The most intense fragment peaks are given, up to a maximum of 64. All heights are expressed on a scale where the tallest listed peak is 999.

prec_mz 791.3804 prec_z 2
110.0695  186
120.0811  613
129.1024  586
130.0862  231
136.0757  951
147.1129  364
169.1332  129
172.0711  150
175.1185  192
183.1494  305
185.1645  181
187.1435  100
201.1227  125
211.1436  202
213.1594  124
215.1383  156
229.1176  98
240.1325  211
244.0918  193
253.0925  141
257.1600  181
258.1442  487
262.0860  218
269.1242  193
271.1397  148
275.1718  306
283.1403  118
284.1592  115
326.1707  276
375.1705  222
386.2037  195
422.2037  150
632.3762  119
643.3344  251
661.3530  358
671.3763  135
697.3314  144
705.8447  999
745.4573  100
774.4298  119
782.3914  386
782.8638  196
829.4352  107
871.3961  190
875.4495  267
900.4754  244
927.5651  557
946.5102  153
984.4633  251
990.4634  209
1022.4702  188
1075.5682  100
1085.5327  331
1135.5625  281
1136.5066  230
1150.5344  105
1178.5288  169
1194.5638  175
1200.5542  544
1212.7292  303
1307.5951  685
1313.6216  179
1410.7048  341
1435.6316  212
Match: GNPLDTLC[Carbamidomethyl]ATLEQK and a sodium ion in place of a proton (+21.982 Da), position not fixed by the fragments, fairly confident
Protein's organism: Sordaria macrospora
Observed mass: 1580.746 Da
Matched peaks: 705.84 y12++ | 1307.60 b12+ | 129.10 y1-H2O+ | 1200.55 y10+ | 258.14 y2-NH3+ | 782.39 p-H2O++ | 147.11 y1+ | 1410.70 y12+ | 1085.53 y9+ | 275.17 y2+ | 326.17 int PLD | 984.46 y8+ | 130.09 y1-NH3+ | 375.17 int TLC[Carbamidomethyl] | 1435.63 b13+ | 782.86 p-NH3++ | 269.12 b3+ | 871.40 b8+ | 257.16 y2-H2O+ | 1313.62 y11+ | 172.07 b2+ | 697.33 y12-NH3++

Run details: The specimen is from Sordaria macrospora. Sample details: strain: R19027 (wild type); genotype: wild type; genome: PRJNA391581; material: mycelium; time: 7 days; medium: BMM liquid medium; method: trypsin digestion, pH 8. Digested with trypsin.